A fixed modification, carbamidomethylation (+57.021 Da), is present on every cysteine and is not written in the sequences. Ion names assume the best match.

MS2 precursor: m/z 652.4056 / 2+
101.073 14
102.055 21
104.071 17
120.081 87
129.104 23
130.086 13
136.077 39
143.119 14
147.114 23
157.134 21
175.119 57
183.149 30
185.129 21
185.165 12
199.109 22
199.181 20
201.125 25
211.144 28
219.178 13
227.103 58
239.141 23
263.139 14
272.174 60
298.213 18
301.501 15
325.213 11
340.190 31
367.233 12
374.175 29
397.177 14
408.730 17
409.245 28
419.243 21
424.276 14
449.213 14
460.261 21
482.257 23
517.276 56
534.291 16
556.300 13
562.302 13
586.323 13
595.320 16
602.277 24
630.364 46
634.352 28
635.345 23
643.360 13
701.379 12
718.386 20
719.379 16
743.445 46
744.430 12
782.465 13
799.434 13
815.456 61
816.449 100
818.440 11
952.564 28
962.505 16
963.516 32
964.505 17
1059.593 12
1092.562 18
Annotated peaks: 175.119 (y1) | 419.243 (y3) | 556.300 (y4) | 782.465 (y6) | 952.564 (y8) | 239.141 (b2) | 409.245 (b4) | 211.144 (a2) | 120.081 (F immonium)
Putative peptide: [+27.9949]-LPLGLLLHPFR 65% / other 35%

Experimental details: Biological source: Homo sapiens. Sample details: material: kidney biopsy, formalin-fixed paraffin-embedded; clinical group: focal segmental glomerulosclerosis (children). The digestion used trypsin. The spectra come from Q Exactive HF, and fragmentation was by HCD.